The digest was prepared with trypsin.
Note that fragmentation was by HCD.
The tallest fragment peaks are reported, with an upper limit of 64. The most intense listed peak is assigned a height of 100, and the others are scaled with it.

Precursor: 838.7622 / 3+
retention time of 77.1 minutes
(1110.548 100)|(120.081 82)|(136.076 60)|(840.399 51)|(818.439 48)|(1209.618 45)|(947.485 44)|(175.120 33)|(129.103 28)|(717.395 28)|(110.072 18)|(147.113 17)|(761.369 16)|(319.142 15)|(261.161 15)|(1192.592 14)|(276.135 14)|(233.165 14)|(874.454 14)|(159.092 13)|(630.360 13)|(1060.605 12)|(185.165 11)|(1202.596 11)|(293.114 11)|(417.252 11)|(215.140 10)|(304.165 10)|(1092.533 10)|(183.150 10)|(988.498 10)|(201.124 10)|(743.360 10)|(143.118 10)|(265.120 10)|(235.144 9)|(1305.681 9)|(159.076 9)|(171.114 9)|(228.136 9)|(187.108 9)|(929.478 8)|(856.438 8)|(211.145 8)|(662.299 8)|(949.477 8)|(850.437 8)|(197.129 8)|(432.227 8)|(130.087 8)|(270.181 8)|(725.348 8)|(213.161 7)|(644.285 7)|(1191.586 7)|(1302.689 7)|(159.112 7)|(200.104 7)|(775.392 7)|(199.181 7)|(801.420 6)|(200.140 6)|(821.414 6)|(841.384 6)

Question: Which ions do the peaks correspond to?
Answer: 175.120 (y1 +R) | 304.165 (y2 +E) | 417.252 (y3 +L) | 630.360 (y5 +NV) | 717.395 (y6 +S) | 818.439 (y7 +T) | 947.485 (y8 +E) | 1110.548 (y9 +Y) | 1209.618 (y10 +V) | 187.108 (b2 +VS) | 662.299 (b7) | 761.369 (b8 +V) | 874.454 (b9 +I) | 1192.592 (b12 +FGN) | 1305.681 (b13 +I) | 801.420 (y7-NH3) | 929.478 (y8-H2O) | 1092.533 (y9-H2O) | 1191.586 (y10-H2O) | 644.285 (b7-H2O) | 743.360 (b8-H2O) | 856.438 (b9-H2O) | 159.112 (a2) | 159.076 (int TG) | 185.165 (int VI-CO) | 200.140 (int NI-CO) | 213.161 (int VI) | 228.136 (int NI) | 233.165 (int IF-CO) | 261.161 (int IF) | 265.120 (int YE-CO) | 270.181 (int GVI) | 293.114 (int YE) | 319.142 (int FGN) | 432.227 (int IFGN) | 120.081 (imm F) | 136.076 (imm Y)

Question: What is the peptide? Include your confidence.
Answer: VSSTETGVIFGNIVYETSNVLER
Match confidence: secure

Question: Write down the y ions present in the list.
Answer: y1, y2, y3, y5, y6, y7, y8, y9 and y10.

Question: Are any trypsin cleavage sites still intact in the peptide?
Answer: Zero missed sites.